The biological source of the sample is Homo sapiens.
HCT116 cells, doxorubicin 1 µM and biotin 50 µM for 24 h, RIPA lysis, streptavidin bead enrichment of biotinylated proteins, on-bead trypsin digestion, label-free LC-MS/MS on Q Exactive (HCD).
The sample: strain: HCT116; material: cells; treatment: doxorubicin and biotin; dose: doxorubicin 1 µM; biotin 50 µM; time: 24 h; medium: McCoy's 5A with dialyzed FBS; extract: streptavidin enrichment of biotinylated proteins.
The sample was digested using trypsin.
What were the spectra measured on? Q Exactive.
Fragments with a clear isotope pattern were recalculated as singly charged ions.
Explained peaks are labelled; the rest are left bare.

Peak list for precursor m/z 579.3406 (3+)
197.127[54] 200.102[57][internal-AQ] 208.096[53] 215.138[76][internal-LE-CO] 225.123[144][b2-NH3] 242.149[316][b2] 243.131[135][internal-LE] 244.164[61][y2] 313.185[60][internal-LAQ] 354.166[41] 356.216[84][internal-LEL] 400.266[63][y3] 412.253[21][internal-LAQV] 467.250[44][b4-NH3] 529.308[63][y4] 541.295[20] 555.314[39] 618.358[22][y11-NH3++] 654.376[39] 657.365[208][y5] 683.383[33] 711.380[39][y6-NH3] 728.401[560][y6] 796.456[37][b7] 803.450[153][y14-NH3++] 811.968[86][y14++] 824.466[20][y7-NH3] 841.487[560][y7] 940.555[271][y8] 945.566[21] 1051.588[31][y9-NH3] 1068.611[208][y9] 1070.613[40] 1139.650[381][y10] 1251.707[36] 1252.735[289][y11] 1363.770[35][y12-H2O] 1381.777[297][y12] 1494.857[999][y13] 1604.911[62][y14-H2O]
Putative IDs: {"LQLELAQVLAQERPK": "high, 99%"}
PTMs: none
Chemical formula: C77H134N22O23
Monoisotopic mass: 1734.9992 Da
Precursor error: +0.4 ppm
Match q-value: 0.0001
Protein: Fatty acid synthase (FASN, P49327)
Species: Homo sapiens
Observed mass: 1735.000 Da
Cleavage: one end was not made by the enzyme
Order not shown by the fragments: P14-K15